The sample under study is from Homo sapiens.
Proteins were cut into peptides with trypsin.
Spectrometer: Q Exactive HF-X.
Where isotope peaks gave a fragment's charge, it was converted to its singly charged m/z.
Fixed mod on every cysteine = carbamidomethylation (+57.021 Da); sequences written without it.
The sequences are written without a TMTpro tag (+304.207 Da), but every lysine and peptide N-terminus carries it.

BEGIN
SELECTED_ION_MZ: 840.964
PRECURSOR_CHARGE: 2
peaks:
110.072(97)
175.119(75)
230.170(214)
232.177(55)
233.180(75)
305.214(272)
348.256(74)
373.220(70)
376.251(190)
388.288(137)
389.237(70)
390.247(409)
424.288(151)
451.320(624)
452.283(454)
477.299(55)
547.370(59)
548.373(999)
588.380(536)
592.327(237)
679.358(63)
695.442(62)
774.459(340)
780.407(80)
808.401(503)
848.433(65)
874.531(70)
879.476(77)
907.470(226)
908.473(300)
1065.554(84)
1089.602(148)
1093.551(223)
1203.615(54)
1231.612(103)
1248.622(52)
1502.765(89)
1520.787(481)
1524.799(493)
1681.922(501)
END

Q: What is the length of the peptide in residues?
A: It contains 9 residues.

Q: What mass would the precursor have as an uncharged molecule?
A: The value is 1679.913 Da, the product of (m/z − 1.00728) and 2.

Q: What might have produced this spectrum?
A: ATDSEVWHK
Confidence: almost certain, 99%

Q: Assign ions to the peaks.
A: 110.072 (immonium H); 305.214 (whole tag); 348.256 (a1); 376.251 (b1); 451.320 (y1); 477.299 (b2); 588.380 (y2); 592.327 (b3); 679.358 (b4); 774.459 (y3); 780.407 (a5); 808.401 (b5); 879.476 (a6); 907.470 (b6); 1065.554 (a7); 1089.602 (y6); 1093.551 (b7)

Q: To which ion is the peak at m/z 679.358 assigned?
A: For m/z 679.358, the assignment is b4: the first 4 residues (ATDS), charge 1+.

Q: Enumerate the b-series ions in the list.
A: b1, b2, b3, b4, b5, b6 and b7.

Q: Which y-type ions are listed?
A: y1, y2, y3 and y6.

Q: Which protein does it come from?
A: Titin (TTN, Q8WZ42), residues 14751 to 14759.